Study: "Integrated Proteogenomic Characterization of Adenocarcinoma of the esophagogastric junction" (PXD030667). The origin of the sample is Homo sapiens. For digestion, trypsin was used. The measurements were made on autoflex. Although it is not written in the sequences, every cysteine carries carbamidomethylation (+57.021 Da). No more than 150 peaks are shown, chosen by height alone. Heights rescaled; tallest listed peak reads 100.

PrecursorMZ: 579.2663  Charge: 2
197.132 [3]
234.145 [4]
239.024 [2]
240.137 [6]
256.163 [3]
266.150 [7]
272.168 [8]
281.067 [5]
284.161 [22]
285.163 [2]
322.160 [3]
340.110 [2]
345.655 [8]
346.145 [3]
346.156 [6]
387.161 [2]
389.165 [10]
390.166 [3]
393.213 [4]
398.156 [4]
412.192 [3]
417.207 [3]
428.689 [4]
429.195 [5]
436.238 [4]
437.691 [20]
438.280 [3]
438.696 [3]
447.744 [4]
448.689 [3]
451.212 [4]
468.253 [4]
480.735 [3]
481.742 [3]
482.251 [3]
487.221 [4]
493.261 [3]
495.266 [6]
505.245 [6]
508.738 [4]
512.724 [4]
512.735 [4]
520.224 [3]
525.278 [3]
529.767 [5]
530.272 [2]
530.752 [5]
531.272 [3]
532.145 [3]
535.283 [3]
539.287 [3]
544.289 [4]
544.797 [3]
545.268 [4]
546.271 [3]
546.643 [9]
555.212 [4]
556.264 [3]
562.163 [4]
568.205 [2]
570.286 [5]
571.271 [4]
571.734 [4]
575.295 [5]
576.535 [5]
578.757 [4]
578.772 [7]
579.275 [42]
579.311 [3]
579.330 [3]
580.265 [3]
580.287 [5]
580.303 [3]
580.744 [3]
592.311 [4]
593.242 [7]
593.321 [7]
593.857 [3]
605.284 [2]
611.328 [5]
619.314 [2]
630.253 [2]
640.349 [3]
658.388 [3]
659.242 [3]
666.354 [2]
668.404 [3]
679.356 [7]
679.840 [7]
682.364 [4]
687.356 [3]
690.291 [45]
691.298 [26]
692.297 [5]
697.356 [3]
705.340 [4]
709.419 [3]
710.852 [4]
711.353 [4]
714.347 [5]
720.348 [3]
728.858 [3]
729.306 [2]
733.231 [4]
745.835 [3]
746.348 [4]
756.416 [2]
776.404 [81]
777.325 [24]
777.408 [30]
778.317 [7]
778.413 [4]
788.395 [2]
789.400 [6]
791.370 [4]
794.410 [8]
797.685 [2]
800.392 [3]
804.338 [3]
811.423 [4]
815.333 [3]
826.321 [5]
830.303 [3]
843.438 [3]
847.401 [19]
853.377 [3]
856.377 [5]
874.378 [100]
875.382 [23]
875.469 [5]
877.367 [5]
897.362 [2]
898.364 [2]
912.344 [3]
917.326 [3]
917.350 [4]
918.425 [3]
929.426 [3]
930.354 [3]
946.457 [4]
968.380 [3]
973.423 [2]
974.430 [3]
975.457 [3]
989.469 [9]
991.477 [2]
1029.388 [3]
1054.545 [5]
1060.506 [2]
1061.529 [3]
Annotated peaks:
- 272.168: y2
- 593.242: y5
- 690.291: y6
- 345.655: y6++
- 777.325: y7
- 389.165: y7++
- 874.378: y8
- 437.691: y8++
- 487.221: y9++
- 284.161: b3
- 468.253: b5
- 495.266: y5-H3PO4
- 592.311: y6-H3PO4
- 679.356: y7-H3PO4
- 776.404: y8-H3PO4
- 856.377: y8-H2O
- 428.689: y8-H2O++
- 875.469: y9-H3PO4
- 266.150: b3-H2O
- 788.395: b9-H3PO4
- 256.163: a3
- 285.163: b3 13C
- 346.156: y6++ 13C
- 691.298: y6 13C
- 692.297: y6 13C2
- 777.408: y8-H3PO4 13C
- 778.413: y8-H3PO4 13C2
- 875.382: y8 13C
Top candidate: SPVPSPPGS[+79.9663]PR
Probability correct: 99%
Mods: phosphorylation on S9; Formula: C47H77N14O18P; Monoisotopic mass: 1156.5278 Da; Matched intensity: 49%; Bonds covered: 6 of 10; Organism: Homo sapiens; Stretches of unproven order: S1-P2, P7-S9, P10-R11